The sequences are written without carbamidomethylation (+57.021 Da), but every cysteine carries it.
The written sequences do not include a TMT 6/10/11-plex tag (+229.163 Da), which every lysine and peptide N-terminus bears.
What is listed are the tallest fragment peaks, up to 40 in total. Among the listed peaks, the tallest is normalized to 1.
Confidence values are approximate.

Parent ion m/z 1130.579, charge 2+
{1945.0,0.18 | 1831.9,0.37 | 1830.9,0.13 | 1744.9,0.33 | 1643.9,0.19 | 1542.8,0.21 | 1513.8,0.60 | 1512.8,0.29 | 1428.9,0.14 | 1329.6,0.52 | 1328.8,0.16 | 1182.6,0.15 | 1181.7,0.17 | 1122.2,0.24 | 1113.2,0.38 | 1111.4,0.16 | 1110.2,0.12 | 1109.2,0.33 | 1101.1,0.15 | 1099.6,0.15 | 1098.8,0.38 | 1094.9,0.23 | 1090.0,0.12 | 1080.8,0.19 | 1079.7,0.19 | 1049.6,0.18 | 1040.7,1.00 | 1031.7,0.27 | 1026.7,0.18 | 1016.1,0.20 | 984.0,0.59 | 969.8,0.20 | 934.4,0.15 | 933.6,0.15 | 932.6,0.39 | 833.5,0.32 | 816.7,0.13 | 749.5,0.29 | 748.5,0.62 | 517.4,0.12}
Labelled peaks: 748.5 -> y6, 1181.7 -> y10, 1328.8 -> y11 +F, 1830.9 -> y16, 517.4 -> b3 +SLS, 833.5 -> b6 +TTN, 932.6 -> b7 +V, 1079.7 -> b8 +F, 1512.8 -> b12, 749.5 -> y6 isotope, 933.6 -> b7 isotope, 1182.6 -> y10 isotope
Rank 1: SLSTTNVFACSDRPTVIY (almost certain)
PTMs: only the fixed ones
Backbone bonds with an ion: 6 of 17
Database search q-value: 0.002
Protein match: DNA damage-binding protein 1 (DDB1, Q16531)
Residues: 643-660
Species: Homo sapiens
Precursor neutral mass: 2259.143 Da
Peptide ends: one end was not made by the enzyme
Order taken from the database: S1-L2, T4-N6, A9-D12, R13-Y18

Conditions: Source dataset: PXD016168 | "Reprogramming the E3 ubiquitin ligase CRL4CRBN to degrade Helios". Taxonomy: Homo sapiens. Experimental condition: run type: fraction series; strain: Jurkat; material: cells; health: T-cell acute lymphoblastic leukemia cell line; time: 4 hours; tmt channels: vehicle (DMSO) x3, ALV1 1 µM, ALV2 1 µM; fraction: 11. Proteins were subjected to digestion with trypsin. Mass spectrometer: Orbitrap Fusion Lumos. Fragmentation method: CID. Fragment masses are of low resolution, good to about 0.5 m/z.